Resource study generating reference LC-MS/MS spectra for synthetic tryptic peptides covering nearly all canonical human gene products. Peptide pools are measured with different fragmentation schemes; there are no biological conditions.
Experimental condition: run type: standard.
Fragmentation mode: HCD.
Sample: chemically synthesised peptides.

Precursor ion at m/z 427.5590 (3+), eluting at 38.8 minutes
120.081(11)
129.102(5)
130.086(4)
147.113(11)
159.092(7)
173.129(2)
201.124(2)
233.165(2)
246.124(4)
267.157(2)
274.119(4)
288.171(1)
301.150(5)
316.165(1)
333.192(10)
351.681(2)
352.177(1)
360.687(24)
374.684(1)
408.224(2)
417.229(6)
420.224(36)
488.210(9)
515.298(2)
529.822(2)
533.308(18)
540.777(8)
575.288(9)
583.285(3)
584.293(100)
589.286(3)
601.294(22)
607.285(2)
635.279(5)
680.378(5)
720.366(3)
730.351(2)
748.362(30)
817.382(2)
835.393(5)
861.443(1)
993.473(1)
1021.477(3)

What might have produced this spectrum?
LSREDFLSWK
Confidence in the match: very strong

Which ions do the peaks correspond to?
{"120.08": "F immonium", "129.10": "y1-18", "130.09": "y1-17", "147.11": "y1", "159.09": "W immonium", "173.13": "a2", "201.12": "b2", "246.12": "internal-SW-28", "267.16": "y4^2+", "274.12": "internal-SW", "301.15": "b5^2+", "316.17": "y2-17", "333.19": "y2", "374.68": "b6^2+", "420.22": "y3", "488.21": "internal-SRED", "515.30": "y4-18", "533.31": "y4", "540.78": "y8^2+", "575.29": "y9-18^2+", "583.29": "b5-18", "584.29": "y9^2+", "601.29": "b5", "680.38": "y5", "720.37": "a6", "730.35": "b6-18", "748.36": "b6", "861.44": "b7"}

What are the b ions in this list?
b2, b5, b6 and b7.

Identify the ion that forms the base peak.
It is y9^2+ at m/z 584.293: the last 9 residues (SREDFLSWK), charge 2+.